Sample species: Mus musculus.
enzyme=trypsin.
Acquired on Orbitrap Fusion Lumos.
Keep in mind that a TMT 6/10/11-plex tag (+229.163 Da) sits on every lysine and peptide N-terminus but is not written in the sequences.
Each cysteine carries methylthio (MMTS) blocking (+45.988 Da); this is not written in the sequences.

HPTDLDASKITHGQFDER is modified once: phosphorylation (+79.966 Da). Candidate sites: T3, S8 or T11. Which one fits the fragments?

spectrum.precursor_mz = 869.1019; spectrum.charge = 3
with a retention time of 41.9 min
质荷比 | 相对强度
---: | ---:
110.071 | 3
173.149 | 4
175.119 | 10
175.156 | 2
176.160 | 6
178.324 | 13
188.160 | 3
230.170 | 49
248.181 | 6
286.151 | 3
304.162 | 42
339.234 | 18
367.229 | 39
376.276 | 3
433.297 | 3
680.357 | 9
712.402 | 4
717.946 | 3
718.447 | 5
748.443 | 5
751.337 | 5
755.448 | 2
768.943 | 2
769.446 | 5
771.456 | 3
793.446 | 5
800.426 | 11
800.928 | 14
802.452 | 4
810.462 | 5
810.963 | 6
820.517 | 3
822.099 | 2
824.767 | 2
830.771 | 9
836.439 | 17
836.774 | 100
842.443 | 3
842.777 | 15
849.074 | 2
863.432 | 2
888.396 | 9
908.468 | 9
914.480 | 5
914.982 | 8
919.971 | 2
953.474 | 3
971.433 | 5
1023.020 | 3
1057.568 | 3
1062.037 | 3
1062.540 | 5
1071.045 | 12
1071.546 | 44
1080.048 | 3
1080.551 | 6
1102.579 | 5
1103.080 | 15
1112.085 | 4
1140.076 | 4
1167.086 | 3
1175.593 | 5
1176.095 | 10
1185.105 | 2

It is T11, and not S8, that fits b9(2+) at 712.402 and b10(2+) at 768.943. b4 at 680.357, b5 at 793.446 and b6 at 908.468: consistent with T11, not with T3. Result: site T11, HPTDLDASKIT[Phospho]HGQFDER.

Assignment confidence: secure
Ion assignments: 110.071 -> imm. H, 175.119 -> y1, 230.170 -> tag ion, 286.151 -> y2-18, 304.162 -> y2, 339.234 -> a1, 367.229 -> b1, 680.357 -> b4, 712.402 -> b9(2+), 751.337 -> y6, 768.943 -> b10(2+), 793.446 -> b5, 800.426 -> y12-98(2+), 800.928 -> y12-98(2+) 13C, 810.462 -> b11-98(2+), 810.963 -> b11-98(2+) 13C, 836.439 -> p-98(3+), 888.396 -> y7, 908.468 -> b6, 914.480 -> y14-98(2+), 914.982 -> y14-98(2+) 13C, 971.433 -> y8-98, 1071.045 -> y17-98(2+), 1102.579 -> b16-98(2+)